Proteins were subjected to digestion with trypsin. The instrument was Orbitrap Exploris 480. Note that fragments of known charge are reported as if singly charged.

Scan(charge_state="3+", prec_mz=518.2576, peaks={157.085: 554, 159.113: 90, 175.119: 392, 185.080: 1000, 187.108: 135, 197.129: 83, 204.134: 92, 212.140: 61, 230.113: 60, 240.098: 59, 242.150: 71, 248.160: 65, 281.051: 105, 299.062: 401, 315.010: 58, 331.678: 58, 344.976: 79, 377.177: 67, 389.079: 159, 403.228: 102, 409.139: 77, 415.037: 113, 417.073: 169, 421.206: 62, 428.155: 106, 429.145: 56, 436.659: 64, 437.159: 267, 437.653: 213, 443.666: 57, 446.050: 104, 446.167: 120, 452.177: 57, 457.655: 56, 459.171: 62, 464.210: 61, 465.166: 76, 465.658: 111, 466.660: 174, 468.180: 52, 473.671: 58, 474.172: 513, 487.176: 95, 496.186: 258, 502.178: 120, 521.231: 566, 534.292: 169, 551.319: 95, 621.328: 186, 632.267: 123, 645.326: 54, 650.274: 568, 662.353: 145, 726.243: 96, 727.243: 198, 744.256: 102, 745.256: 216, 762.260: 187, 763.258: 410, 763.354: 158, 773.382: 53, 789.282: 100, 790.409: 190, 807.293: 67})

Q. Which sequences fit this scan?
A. KYELQQLEGSSDR (near certain)

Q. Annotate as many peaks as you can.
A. 175.119: y1, 331.678: b5++, 377.177: y3, 421.206: b3, 464.210: y4, 521.231: y5, 534.292: b4, 632.267: y6-H2O, 645.326: b5-NH3, 650.274: y6, 662.353: b5, 763.354: y7, 773.382: b6-NH3, 790.409: b6

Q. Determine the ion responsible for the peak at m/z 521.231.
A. The peak at m/z 521.231 is assigned to y5, which represents the last 5 residues (GSSDR), charge 1+.

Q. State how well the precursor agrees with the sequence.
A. Theoretical m/z = 518.2582, thus error = -1.2 ppm.

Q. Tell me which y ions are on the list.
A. y1, y3, y4, y5, y6 and y7.

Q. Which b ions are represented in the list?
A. b3, b4, b5 and b6.